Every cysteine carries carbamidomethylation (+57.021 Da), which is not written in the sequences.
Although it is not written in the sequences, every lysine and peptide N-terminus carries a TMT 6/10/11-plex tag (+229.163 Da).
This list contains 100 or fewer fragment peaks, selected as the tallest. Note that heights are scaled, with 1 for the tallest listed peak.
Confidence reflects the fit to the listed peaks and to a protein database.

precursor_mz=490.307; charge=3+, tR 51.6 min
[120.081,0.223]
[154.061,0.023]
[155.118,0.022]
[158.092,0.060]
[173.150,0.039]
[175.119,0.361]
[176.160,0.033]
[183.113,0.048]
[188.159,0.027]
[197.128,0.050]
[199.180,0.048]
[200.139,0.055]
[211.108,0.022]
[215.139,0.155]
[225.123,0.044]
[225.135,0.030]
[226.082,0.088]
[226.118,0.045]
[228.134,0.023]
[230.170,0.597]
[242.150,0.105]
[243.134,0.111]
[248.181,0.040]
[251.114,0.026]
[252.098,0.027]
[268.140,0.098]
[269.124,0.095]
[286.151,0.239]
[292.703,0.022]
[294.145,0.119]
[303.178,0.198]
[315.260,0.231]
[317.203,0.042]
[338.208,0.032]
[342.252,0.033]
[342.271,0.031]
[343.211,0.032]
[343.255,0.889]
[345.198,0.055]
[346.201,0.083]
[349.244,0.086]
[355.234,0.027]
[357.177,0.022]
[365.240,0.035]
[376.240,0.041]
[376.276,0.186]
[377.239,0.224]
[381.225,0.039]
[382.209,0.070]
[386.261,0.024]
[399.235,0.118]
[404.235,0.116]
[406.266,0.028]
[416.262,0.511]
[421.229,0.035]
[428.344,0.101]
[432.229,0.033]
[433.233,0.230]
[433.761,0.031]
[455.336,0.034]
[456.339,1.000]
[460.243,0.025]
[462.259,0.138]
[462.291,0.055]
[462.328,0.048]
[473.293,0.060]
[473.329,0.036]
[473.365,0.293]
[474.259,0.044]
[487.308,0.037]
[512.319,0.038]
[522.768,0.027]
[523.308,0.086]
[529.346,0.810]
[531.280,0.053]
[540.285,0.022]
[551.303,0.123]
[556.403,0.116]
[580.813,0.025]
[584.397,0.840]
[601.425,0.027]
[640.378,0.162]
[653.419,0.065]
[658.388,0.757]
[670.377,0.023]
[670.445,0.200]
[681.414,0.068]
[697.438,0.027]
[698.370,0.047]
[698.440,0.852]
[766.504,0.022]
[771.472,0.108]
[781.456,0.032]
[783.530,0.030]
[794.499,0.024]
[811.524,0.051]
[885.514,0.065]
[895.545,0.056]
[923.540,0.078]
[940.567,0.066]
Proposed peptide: LLQNLEILQR
Confidence: high
Mods: only the fixed ones | Chemical formula: C63[13C]4H118N17[15N]O18 | Calculated mass: 1467.8976 Da | Cleavages seen: 9 of 9 | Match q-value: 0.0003 | Organism: Rattus norvegicus | Neutral mass: 1467.899 Da | Residues whose order the peaks leave open: none
Annotation:
m/z 175.12: y1
m/z 303.18: y2
m/z 416.26: y3
m/z 529.35: y4
m/z 658.39: y5
m/z 771.47: y6
m/z 885.51: y7
m/z 343.26: b1
m/z 456.34: b2
m/z 584.40: b3
m/z 698.44: b4
m/z 811.52: b5
m/z 940.57: b6
m/z 158.09: y1-NH3
m/z 286.15: y2-NH3
m/z 399.24: y3-NH3
m/z 512.32: y4-NH3
m/z 640.38: y5-H2O
m/z 681.41: b4-NH3
m/z 794.50: b5-NH3
m/z 923.54: b6-NH3
m/z 315.26: a1
m/z 428.34: a2
m/z 556.40: a3
m/z 670.45: a4
m/z 783.53: a5
m/z 200.14: NL-CO internal
m/z 215.14: LE-CO internal
m/z 225.12: LE-H2O internal
m/z 228.13: NL internal
m/z 242.15: LQ internal
m/z 243.13: LE internal
m/z 355.23: ILQ internal
m/z 357.18: NLE internal
m/z 230.17: whole tag

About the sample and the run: organism=Rattus norvegicus. The sample: material: whole brain. Digestion: trypsin. The peptide ions were fragmented by HCD; the mass spectrometer was Orbitrap Fusion.